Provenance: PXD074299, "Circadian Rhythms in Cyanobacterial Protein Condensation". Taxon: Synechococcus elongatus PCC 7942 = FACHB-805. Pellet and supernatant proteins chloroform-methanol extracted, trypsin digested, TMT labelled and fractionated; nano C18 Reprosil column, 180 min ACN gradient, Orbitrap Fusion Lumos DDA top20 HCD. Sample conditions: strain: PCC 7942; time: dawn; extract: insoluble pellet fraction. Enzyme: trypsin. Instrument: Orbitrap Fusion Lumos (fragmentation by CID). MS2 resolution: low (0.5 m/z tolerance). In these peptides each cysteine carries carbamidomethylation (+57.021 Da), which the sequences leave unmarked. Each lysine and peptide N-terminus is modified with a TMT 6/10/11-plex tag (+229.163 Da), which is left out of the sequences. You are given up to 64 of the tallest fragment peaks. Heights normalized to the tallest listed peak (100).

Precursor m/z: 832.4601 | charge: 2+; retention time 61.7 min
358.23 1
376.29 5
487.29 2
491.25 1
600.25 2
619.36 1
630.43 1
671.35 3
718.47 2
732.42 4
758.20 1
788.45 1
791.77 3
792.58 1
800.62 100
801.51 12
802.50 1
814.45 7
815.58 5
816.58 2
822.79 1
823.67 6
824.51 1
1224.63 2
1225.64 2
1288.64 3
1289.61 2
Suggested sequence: QELAQM(ox)VQDK
Confidence in the match: 0.90
Competing matches: none
Chemical formula: C65[13C]8H124N16[15N]2O23S; Precursor mass error: +2.4 ppm; Cleavages seen: 5 of 9; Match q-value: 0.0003; Protein: N5-carboxyaminoimidazole ribonucleotide mutase (pur6, Q8GMR3); Position in protein: 193-202; Taxon: Synechococcus elongatus; Observed mass: 1662.906 Da
Fragment annotation:
358.23 1 [n/a]
376.29 5 [y1]
487.29 2 [b2]
491.25 1 [n/a]
600.25 2 [n/a]
619.36 1 [y3]
630.43 1 [n/a]
671.35 3 [b4]
718.47 2 [y4]
732.42 4 [n/a]
758.20 1 [n/a]
788.45 1 [n/a]
791.77 3 [n/a]
792.58 1 [n/a]
800.62 100 [n/a]
801.51 12 [n/a]
802.50 1 [n/a]
814.45 7 [n/a]
815.58 5 [n/a]
816.58 2 [n/a]
822.79 1 [n/a]
823.67 6 [prec-H2O^2]
824.51 1 [n/a]
1224.63 2 [n/a]
1225.64 2 [n/a]
1288.64 3 [n/a]
1289.61 2 [n/a]